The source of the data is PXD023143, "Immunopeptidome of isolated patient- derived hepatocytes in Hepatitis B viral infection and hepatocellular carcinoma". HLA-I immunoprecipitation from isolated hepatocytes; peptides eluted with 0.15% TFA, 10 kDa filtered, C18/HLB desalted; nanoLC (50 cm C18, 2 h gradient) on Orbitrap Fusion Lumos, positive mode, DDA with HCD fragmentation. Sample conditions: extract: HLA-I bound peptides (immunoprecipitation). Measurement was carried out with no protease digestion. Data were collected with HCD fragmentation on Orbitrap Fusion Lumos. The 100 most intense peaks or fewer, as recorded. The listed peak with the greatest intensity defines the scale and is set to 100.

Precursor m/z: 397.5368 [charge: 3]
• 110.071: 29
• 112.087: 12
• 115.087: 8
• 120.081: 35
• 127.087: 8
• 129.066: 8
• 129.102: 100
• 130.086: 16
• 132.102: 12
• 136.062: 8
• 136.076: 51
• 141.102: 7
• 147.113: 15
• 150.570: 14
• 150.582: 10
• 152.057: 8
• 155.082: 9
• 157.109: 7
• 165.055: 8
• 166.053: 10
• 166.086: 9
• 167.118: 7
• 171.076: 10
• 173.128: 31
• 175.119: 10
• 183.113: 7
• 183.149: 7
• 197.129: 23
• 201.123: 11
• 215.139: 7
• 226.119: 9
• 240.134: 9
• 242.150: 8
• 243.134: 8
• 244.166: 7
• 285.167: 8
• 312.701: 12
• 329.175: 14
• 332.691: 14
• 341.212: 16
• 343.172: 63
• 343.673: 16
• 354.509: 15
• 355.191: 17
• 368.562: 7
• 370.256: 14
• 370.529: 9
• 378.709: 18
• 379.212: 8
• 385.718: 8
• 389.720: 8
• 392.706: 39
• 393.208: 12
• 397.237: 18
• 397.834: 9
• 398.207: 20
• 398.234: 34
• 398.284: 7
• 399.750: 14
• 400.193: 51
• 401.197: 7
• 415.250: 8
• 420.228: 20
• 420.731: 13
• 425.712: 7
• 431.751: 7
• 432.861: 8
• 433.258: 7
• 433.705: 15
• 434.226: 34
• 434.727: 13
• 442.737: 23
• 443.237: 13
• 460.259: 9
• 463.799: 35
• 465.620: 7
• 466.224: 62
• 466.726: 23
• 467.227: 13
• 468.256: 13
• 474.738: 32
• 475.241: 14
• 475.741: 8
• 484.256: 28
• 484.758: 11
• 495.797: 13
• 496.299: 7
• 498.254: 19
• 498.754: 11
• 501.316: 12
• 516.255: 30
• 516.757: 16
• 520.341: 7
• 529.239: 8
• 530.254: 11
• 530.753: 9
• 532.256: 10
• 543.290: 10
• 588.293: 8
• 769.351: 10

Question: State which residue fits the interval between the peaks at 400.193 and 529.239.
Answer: The two peaks differ by 129.046; this matches glutamate (E), residue mass 129.043.

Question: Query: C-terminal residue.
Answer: L/I = leucine or isoleucine.

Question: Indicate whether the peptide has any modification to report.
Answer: Yes. On the peptide: oxidation on M7.

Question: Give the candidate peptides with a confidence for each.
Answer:
1. RQDERVM[Oxidation]QL (99%)

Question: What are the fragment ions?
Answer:
y1: 132.102
b2: 285.167
b3: 400.193
b4: 529.239
b5^2: 343.172
b6^2: 392.706
b7^2: 466.224
b8^2: 530.254
y2-H2O: 242.150
y2-NH3: 243.134
imm. R-NH3: 112.087
b5^2 isotope: 343.673
b6^2 isotope: 393.208
b3 isotope: 401.197
b7^2 isotope: 466.726
b7^2 2nd isotope: 467.227
b8^2 isotope: 530.753

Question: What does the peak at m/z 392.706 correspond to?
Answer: The m/z 392.706 peak is b6^2, meaning the first 6 residues (RQDERV), charge 2+.

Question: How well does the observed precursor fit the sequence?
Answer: A theoretical m/z of 397.5364 puts the error at +1.0 ppm.

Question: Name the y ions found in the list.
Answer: y1.